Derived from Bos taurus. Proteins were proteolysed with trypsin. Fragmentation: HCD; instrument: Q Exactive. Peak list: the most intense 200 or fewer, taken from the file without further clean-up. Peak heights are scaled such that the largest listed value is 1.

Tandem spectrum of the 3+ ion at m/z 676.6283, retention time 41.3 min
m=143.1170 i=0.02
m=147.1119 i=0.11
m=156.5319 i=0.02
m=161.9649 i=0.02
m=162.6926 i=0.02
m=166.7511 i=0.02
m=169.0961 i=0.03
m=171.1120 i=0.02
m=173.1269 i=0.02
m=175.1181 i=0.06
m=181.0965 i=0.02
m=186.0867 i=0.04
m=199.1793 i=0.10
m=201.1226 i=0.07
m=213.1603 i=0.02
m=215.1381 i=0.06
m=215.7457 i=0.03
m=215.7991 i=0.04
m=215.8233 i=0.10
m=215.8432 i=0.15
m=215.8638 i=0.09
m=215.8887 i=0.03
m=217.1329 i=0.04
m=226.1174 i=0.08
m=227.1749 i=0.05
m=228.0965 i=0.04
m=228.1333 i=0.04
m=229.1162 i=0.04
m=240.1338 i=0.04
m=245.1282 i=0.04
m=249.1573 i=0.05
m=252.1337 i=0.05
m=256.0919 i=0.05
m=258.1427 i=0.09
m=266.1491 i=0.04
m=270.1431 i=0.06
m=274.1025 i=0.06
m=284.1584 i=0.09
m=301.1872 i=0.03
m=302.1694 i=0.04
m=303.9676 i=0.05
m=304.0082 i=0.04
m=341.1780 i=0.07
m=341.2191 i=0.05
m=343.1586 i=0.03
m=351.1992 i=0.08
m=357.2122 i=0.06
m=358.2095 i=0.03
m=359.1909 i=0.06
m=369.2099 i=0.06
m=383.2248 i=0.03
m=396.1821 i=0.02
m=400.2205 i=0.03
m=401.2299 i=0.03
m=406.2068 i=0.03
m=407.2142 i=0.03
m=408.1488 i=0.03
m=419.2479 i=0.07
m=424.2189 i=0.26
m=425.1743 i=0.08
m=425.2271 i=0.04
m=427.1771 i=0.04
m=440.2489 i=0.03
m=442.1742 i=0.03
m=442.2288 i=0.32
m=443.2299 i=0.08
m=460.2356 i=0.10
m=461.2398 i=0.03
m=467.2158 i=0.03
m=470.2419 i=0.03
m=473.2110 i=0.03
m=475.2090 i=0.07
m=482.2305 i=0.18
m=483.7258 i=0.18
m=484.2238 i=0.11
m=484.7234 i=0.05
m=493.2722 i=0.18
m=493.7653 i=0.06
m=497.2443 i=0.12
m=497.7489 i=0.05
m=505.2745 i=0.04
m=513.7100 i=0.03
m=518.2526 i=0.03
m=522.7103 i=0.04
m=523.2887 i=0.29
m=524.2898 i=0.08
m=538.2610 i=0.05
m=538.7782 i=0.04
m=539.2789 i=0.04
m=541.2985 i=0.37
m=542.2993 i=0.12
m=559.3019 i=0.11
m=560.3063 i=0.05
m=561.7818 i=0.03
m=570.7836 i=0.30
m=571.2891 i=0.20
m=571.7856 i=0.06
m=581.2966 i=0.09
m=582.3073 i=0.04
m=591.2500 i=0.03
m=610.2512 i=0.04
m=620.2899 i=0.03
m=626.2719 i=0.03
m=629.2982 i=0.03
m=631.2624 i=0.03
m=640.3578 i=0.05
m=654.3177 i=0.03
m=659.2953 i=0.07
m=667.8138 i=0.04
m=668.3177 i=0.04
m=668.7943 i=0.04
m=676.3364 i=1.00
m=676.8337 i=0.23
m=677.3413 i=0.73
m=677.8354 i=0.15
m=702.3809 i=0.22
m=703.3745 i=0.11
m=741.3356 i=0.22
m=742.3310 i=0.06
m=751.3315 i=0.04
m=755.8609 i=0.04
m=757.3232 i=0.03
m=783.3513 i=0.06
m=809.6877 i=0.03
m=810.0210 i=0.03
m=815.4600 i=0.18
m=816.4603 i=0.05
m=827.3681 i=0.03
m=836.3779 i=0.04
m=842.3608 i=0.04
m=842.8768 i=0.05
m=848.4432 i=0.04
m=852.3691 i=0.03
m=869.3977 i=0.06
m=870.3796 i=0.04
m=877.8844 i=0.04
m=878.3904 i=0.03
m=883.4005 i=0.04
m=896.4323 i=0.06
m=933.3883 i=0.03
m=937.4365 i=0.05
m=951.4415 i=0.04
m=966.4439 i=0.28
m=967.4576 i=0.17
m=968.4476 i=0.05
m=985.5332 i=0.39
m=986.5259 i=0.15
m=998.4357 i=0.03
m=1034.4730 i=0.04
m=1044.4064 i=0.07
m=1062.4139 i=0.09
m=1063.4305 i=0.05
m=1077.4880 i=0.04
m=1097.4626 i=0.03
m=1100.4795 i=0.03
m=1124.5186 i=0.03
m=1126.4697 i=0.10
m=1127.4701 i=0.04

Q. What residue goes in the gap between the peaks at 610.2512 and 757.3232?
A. They sit 147.0720 apart, and that matches phenylalanine (F) (residue mass 147.0684).

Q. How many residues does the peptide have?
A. It contains 19 residues.

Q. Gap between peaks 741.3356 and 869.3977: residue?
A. Gap 128.0621: glutamine (Q), residue mass 128.0586.

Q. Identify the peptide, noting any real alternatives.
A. DGTAGAHFM(ox)ASPQC(cam)VGYSR
Certainty: 0.99
Other possibilities: none

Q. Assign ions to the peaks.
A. 966.44 y8; 741.34 y6; 482.23 y4; 483.73 y8++; 484.22 y8++ isotope; 581.30 y5; 1062.41 b11; 1044.41 b11-H2O; 475.21 y8-NH3++; 175.12 y1; 274.10 b3; 869.40 y7; 256.09 b3-H2O; 484.72 y8++ 2nd isotope; 522.71 b11-H2O++; 877.88 y16++; 610.25 b7; 245.13 y2-NH3; 842.36 y15++; 1124.52 y10; 878.39 y16++ isotope; 757.32 b8; 852.37 y7-NH3

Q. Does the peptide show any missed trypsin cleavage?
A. It has none.

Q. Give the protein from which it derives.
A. GDP-fucose protein O-fucosyltransferase 1 (POFUT1, A0A3Q1MQ73), residues 269 to 287; it is shared, with other genes numbering 1.

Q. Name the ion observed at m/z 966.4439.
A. At m/z 966.4439: y8, corresponding to the last 8 residues (PQCVGYSR), charge 1+.

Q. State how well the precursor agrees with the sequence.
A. The calculated m/z is 676.6281, so the error is +0.3 ppm.